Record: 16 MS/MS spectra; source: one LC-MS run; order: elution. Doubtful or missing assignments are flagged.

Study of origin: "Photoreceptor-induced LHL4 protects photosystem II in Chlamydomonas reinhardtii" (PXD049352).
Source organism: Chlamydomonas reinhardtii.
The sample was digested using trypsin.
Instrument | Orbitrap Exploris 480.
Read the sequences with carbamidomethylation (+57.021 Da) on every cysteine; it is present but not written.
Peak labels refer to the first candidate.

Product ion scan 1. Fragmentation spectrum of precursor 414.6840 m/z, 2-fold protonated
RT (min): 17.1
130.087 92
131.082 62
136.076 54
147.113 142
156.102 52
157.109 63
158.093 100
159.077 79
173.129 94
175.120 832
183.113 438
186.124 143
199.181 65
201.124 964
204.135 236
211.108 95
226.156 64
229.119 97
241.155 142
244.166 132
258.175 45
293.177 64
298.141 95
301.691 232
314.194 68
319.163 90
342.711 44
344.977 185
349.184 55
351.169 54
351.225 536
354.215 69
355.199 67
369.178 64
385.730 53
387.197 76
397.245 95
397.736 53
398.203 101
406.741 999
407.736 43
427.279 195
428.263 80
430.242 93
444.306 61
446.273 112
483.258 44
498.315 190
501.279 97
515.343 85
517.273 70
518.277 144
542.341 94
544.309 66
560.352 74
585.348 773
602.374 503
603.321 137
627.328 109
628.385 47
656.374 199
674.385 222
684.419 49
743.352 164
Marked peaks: -
Rank 1: unidentified

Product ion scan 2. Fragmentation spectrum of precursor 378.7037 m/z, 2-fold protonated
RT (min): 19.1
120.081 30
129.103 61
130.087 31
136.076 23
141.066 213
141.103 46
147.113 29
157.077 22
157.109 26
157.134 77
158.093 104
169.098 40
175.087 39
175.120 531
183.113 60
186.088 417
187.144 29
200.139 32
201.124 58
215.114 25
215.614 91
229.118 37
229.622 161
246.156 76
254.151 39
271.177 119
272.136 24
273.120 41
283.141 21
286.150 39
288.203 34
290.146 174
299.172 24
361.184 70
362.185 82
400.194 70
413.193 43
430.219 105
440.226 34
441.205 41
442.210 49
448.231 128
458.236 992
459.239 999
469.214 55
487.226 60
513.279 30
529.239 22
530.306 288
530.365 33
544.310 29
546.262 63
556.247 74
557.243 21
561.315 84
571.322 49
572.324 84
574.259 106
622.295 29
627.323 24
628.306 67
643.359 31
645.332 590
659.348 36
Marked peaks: y1 (175.120), y2 (290.146), y3 (361.184), y4 (458.236), y4^2+ (229.622), y5 (571.322), b3 (186.088), b4 (299.172), y1-H2O (157.109), y2-H2O (272.136), y2-NH3 (273.120), y4-H2O (440.226), y4-NH3 (441.205), a3 (158.093), a4 (271.177)
Rank 1: GGALPADR, 80%

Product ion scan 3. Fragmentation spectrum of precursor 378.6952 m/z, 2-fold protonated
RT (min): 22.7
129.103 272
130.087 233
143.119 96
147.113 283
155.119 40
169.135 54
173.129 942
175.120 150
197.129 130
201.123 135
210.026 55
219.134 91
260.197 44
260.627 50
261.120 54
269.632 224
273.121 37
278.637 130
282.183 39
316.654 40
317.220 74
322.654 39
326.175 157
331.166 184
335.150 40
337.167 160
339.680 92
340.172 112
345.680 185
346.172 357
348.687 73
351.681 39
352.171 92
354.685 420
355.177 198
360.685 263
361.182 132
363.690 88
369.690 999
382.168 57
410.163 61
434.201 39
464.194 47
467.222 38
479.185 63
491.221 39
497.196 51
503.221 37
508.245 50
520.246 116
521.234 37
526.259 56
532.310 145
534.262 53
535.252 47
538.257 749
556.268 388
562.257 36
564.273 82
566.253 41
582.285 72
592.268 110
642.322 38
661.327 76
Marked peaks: y1 (147.113), y2 (260.197), y3 (317.220), b6 (497.196), y1-H2O (129.103), y1-NH3 (130.087), b6-H2O (479.185), b7-H2O (592.268), p-H2O^2+ (369.690)
Rank 1: HGGGMGLK, 35%

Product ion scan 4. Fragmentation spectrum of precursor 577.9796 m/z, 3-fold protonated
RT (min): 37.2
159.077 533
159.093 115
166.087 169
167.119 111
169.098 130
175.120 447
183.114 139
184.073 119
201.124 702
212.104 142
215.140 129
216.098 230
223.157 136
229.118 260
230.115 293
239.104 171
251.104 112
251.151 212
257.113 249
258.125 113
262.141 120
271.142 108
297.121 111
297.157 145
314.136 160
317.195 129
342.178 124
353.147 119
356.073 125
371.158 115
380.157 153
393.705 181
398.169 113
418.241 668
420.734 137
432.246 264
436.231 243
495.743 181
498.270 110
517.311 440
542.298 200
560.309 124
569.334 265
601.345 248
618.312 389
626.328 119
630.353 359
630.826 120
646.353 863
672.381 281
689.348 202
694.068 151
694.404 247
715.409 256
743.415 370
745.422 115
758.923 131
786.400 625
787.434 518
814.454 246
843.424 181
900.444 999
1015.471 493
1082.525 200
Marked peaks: y1 (175.120), y3 (317.195), y4 (418.241), y5 (517.311), y6 (646.353), b2 (229.118), y15-H2O^2+ (743.415), a2 (201.124), internal SAG (216.098)
Rank 1: DIEKSAGSGLKEVTAAR, 85%

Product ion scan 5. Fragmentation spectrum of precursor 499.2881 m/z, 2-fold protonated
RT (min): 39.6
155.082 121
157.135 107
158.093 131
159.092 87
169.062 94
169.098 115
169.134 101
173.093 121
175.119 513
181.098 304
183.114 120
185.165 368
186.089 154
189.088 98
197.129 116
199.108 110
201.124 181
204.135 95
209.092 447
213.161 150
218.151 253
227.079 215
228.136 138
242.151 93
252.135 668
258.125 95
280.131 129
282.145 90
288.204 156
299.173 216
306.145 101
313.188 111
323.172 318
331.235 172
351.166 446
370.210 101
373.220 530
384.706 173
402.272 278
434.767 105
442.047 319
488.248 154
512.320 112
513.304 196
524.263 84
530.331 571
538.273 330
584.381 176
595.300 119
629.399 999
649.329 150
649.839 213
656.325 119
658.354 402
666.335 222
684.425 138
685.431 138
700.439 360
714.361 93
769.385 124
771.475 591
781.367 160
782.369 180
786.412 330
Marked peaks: y2 (218.151), y3 (331.235), y4 (402.272), y5 (530.331), y6 (629.399), y7 (700.439), y8 (771.475), y9^2+ (434.767), y2-NH3 (201.124), y5-NH3 (513.304), b2-H2O (209.092), b3-H2O (280.131), b4-H2O (351.166), b7-H2O (649.329), a2 (199.108), internal AAV (242.151), internal AVQ (299.173), internal QAL (313.188), internal AAVQ (370.210)
Rank 1: EPAAVQALAK, 99%

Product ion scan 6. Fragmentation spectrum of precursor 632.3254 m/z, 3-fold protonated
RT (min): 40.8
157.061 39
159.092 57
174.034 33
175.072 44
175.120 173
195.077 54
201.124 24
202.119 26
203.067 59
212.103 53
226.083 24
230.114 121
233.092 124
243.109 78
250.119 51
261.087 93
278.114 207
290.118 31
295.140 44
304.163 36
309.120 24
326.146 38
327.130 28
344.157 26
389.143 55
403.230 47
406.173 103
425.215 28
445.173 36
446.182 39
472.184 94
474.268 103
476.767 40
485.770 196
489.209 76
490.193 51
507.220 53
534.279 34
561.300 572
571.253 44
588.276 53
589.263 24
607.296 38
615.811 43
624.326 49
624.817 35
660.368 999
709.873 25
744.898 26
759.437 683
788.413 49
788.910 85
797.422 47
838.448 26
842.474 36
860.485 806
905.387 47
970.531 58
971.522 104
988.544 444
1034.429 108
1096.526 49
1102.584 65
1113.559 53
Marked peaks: -
Rank 1: no peptide assigned

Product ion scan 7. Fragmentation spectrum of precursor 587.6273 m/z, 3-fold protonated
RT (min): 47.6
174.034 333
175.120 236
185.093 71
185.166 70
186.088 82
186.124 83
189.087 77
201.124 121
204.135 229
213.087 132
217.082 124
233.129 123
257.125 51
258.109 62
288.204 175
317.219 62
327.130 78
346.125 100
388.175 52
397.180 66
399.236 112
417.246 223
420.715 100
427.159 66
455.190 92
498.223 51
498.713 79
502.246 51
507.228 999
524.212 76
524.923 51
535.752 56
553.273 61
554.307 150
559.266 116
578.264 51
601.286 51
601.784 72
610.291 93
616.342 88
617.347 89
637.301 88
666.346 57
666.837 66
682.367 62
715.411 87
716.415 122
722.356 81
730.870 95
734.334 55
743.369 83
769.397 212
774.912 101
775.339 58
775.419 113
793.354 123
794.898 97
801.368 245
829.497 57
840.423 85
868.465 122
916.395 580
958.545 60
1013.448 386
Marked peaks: -
Rank 1: unidentified

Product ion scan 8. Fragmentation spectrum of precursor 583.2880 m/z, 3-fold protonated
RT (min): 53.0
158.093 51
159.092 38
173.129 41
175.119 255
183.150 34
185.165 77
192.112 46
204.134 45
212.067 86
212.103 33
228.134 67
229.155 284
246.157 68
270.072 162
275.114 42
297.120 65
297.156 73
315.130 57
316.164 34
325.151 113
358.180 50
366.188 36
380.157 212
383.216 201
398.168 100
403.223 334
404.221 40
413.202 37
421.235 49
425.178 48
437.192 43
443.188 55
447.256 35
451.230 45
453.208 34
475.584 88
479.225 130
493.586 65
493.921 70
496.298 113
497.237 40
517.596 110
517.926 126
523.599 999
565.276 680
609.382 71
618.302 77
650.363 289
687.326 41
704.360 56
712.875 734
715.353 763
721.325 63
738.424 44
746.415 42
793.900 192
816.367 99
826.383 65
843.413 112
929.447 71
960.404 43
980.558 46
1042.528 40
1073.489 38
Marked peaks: -
Rank 1: unidentified

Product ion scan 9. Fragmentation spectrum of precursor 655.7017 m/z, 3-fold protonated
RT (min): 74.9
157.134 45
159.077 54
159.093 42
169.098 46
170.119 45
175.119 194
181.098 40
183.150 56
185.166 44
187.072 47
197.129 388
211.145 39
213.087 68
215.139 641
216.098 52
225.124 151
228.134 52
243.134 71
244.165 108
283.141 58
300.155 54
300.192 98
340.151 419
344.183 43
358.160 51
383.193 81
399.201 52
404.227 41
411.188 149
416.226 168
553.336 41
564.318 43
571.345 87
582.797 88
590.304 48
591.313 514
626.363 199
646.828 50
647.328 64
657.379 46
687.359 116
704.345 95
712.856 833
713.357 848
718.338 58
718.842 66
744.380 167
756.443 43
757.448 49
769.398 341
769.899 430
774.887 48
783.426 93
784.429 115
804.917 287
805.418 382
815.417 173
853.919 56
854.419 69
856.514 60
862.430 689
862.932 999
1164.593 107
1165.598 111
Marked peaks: -
Rank 1: no peptide assigned

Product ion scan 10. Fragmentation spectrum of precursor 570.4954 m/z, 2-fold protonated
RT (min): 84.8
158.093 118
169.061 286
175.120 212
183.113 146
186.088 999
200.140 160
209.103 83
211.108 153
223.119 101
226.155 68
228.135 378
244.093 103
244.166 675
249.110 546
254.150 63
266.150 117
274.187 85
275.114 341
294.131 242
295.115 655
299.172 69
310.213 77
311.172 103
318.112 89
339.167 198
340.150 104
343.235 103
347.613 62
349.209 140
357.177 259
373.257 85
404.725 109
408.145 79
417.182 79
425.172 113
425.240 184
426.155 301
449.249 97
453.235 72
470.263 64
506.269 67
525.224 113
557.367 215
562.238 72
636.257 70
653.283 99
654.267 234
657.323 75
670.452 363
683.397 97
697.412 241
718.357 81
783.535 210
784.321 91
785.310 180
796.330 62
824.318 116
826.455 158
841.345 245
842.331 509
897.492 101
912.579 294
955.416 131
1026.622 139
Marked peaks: -
Rank 1: no confident match
Seems to contain ions of: LNELLTLVPK [z=2] - b2 (228.135), y2 (244.166), y3 (343.235), b3 (357.177), b4 (470.263), y5 (557.367), y6 (670.452), y7 (783.535), y8 (912.579), y9 (1026.622)

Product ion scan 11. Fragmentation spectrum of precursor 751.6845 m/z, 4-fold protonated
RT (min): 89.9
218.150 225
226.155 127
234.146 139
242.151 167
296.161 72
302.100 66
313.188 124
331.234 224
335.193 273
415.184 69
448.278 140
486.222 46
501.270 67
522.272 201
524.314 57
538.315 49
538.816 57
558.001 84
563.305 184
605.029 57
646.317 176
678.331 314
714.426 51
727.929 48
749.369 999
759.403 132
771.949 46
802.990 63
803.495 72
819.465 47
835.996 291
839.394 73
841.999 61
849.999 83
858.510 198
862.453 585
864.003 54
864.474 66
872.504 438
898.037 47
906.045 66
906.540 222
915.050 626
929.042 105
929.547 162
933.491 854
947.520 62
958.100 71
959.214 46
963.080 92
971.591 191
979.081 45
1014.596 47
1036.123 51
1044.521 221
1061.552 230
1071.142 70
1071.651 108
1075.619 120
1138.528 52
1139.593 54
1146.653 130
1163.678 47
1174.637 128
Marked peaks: -
Rank 1: unidentified

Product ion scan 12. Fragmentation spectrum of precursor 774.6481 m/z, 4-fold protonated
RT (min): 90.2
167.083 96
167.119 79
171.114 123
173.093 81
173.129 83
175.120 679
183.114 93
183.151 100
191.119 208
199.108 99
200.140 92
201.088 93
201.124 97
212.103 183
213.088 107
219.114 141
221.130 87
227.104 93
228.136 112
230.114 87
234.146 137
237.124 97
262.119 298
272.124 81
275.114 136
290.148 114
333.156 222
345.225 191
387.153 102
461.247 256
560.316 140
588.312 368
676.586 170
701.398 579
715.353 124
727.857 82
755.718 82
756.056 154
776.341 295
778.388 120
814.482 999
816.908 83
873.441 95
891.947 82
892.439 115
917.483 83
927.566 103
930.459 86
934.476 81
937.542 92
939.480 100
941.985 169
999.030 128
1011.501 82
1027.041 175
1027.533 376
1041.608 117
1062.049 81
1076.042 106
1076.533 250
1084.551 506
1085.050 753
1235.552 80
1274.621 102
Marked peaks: -
Rank 1: no reliable match

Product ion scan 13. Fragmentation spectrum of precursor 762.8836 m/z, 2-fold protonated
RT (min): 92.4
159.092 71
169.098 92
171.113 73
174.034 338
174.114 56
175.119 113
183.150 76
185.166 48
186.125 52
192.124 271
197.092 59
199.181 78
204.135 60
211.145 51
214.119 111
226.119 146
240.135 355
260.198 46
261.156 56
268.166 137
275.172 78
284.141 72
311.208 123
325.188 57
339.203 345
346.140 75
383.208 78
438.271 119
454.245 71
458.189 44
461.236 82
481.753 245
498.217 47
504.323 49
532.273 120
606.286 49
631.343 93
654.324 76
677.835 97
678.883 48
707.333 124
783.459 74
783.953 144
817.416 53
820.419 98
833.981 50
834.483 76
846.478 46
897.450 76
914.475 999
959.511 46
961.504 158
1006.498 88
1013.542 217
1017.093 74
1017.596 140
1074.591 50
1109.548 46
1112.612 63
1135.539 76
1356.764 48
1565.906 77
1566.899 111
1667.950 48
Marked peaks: -
Rank 1: not identified

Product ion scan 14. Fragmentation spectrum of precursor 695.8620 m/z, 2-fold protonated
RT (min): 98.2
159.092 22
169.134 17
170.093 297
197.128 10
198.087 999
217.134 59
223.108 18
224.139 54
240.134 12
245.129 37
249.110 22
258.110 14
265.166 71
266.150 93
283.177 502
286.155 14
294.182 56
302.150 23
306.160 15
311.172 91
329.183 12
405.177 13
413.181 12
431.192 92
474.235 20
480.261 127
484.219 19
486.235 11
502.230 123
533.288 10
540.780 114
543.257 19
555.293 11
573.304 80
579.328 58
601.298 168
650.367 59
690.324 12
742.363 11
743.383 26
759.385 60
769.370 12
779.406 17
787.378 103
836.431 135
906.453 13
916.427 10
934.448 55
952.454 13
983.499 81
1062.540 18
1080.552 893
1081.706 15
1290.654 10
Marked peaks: -
Rank 1: unassigned

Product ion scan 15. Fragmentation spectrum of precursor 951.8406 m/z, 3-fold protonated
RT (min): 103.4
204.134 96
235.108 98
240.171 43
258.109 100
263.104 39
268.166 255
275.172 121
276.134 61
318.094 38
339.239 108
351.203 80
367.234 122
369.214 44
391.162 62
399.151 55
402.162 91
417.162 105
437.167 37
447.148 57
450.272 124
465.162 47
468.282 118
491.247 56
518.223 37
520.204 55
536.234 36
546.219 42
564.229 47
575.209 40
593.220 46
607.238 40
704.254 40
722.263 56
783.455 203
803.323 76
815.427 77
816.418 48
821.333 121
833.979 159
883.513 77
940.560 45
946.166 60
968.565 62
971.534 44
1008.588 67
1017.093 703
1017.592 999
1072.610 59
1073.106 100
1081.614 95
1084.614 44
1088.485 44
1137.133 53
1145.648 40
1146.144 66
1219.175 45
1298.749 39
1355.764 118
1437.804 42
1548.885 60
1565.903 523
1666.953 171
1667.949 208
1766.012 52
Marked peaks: -
Rank 1: none found
Seems to contain ions of: VNSDFQEPGLVTPLGTLLRPLNSEAGK [z=3] - y2 (204.134), y3 (275.172), y5 (491.247), y8 (815.427), y10 (1084.614), y12 (1298.749), y13 (1355.764), y15 (1565.903), y16 (1666.953), y17 (1766.012)

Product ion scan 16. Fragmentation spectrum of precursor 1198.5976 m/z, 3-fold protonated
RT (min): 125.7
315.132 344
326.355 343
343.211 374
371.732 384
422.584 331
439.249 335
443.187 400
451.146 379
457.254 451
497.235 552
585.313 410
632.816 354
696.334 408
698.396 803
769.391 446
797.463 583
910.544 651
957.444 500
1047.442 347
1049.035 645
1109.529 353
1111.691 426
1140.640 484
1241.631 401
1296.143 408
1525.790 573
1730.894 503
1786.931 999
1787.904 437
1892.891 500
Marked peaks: -
Rank 1: no peptide assigned